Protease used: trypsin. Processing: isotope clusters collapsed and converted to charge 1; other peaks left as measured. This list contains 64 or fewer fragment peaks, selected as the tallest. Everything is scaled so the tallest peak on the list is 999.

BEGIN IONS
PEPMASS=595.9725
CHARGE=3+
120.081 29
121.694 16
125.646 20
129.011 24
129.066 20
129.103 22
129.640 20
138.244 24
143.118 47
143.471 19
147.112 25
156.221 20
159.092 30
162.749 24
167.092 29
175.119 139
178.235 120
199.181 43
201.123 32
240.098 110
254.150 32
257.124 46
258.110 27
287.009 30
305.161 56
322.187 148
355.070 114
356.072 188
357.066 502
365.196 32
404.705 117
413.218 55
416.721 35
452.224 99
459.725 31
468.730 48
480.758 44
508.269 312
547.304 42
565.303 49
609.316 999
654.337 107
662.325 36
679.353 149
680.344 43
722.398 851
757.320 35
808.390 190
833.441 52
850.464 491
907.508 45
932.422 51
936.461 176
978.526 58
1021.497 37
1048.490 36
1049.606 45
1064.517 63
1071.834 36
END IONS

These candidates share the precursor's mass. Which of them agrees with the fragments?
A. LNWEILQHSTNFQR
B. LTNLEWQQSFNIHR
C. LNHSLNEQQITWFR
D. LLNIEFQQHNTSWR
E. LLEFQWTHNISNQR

LNHSLNEQQITWFR, labeled C. Series b and y, matched ions: 1 for A, 1 for B, 17 for C, 1 for D and 1 for E.

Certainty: 99%
Fragment ions: 175.119 [y1], 322.187 [y2], 508.269 [y3], 609.316 [y4], 305.161 [y4^2], 722.398 [y5], 850.464 [y6], 978.526 [y7], 365.196 [b3], 452.224 [b4], 565.303 [b5], 679.353 [b6], 808.390 [b7], 404.705 [b7^2], 936.461 [b8], 468.730 [b8^2], 1064.517 [b9], 833.441 [y6-NH3], 416.721 [y6-H2O^2], 480.758 [y7-H2O^2], 547.304 [b5-H2O], 662.325 [b6-NH3], 459.725 [b8-H2O^2], 201.123 [int. SL], 240.098 [int. EQ-H2O], 257.124 [int. QQ], 258.110 [int. EQ], 120.081 [imm F], 159.092 [imm W]